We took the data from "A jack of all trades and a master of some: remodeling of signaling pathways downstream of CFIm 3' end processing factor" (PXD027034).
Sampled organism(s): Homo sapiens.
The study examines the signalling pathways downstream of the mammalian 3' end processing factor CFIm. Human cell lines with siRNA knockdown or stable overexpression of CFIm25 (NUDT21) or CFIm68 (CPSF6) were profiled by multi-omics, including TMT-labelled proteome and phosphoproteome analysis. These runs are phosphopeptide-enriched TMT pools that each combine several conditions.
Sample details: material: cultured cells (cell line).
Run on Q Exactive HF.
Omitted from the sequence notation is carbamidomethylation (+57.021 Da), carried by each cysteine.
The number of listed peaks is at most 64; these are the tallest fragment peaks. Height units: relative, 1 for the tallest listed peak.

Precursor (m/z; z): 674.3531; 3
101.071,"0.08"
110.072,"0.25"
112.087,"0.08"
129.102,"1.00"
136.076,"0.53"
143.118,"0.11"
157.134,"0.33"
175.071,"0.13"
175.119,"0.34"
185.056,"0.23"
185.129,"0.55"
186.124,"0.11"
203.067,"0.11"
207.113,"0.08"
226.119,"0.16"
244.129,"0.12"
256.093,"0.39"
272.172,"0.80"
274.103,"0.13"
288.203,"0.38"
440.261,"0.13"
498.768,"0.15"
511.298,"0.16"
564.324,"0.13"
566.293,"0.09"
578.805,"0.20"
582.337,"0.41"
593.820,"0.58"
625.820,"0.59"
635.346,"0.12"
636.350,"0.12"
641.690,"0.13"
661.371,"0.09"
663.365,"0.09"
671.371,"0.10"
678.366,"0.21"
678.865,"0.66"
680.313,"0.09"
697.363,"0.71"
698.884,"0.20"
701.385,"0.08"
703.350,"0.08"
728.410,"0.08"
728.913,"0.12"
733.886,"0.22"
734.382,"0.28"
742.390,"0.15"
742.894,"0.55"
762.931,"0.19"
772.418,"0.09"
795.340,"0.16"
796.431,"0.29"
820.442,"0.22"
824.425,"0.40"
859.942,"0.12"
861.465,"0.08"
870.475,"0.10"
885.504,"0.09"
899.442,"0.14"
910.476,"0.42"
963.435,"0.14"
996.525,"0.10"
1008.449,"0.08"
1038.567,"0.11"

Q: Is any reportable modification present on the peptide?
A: Yes. Mods: phosphorylation on S17.

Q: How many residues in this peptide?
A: 19 amino acid residues.

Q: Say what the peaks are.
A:
175.119,y1
272.172,y2
680.313,y6
795.340,y7
1008.449,y9
185.129,b2
772.418,b8
885.504,b9
564.324,b11^2
671.371,b13^2
440.261,y4-H3PO4
511.298,y5-H3PO4
582.337,y6-H3PO4
697.363,y7-H3PO4
796.431,y8-H3PO4
910.476,y9-H3PO4
1038.567,y10-H3PO4
698.884,y14-H3PO4^2
762.931,y15-H3PO4^2
820.442,y16-H3PO4^2
157.134,a2
641.690,parent-H3PO4^3
244.129,internal DK
112.087,imm(R-NH3)

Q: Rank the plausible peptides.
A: LAVDKSASLKNVDAAVS[Phospho]PR - very high

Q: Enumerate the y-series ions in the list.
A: y1, y2, y6, y7 and y9.

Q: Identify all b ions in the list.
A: b2, b8, b9, b11 and b13.

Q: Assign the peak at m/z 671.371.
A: m/z 671.371 is assigned as b13^2, that is, the first 13 residues (LAVDKSASLKNVD), charge 2+.

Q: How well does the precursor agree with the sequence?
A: The mass error is +1.0 ppm, as the calculated m/z is 674.3524.